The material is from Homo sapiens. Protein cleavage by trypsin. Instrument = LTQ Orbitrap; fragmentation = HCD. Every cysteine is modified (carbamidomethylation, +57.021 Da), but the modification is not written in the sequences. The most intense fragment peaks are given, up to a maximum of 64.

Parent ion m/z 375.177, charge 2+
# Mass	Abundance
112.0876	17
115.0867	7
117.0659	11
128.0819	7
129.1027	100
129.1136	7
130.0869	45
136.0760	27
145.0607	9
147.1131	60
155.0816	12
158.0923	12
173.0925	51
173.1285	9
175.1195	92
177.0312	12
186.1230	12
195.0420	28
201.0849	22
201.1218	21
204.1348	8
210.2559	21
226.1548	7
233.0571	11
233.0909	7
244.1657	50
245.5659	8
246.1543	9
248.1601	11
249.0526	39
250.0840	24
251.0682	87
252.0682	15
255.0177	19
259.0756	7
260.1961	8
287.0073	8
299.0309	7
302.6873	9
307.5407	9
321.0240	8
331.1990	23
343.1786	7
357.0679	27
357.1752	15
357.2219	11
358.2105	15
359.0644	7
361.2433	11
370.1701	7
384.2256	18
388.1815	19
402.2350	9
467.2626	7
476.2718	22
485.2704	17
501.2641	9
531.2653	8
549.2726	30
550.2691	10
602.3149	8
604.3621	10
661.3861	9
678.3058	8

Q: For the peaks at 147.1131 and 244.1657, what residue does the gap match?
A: The observed gap, 97.0526, agrees with the residue mass of proline (P), 97.0528.

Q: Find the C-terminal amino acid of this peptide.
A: Lysine (K)

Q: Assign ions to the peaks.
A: [(147.1131, "y1+ +K"), (244.1657, "y2+ +P"), (402.2350, "y4+ +GT"), (549.2726, "y5+ +M[+15.9949]"), (678.3058, "y6+ +E"), (201.0849, "b2+ +AE"), (129.1027, "y1-H2O+"), (130.0869, "y1-NH3+"), (226.1548, "y2-H2O+"), (384.2256, "y4-H2O+"), (485.2704, "y5-CH4SO+"), (531.2653, "y5-H2O+"), (173.0925, "a2+"), (343.1786, "precursor-CH4SO++")]

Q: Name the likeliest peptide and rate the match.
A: AEM[+15.9949]GTPK
How sure: 90%

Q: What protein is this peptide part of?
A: Exosome complex component RRP42 (EXOSC7, Q15024), residues 64 to 70.